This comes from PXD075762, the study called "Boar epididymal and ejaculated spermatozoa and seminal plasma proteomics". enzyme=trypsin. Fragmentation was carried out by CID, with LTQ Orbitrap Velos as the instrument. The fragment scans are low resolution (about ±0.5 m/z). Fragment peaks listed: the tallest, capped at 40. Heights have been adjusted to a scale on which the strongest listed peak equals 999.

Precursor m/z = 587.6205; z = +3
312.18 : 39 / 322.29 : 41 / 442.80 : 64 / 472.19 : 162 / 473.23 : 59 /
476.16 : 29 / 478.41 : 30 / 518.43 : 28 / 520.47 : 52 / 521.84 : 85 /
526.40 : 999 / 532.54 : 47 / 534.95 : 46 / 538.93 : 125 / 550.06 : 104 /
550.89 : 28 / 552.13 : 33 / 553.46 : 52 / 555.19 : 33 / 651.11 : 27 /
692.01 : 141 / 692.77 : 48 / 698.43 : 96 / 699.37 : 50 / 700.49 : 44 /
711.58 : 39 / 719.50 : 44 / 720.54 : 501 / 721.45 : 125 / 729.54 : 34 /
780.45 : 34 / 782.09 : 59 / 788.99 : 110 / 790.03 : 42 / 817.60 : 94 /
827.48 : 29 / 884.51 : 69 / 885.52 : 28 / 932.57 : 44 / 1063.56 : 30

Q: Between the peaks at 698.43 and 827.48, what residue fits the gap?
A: The spacing comes out at 129.05. That corresponds to glutamate (E), residue mass 129.04.

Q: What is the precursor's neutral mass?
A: Neutral mass: 1759.840 Da; formula: (m/z − 1.00728) × 3.

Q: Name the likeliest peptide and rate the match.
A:
- LAHGPQDSAGELLC[+57.0215]HR, probability 0.99

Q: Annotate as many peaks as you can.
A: y(2) 312.18 | b(3) 322.29 | y(7)^2 442.80 | y(3) 472.19 | y(3)+i 473.23 | b(5) 476.16 | y(8)^2 478.41 | y(9)^2 521.84 | y(14)^3 526.40 | b(11)^2 532.54 | y(15)^3 550.06 | y(12)^2 692.01 | y(5) 698.43 | y(5)+i 699.37 | b(7) 719.50 | y(13)^2 720.54 | y(14)^2 788.99 | y(6) 827.48 | y(7) 884.51 | y(7)+i 885.52 | b(11) 1063.56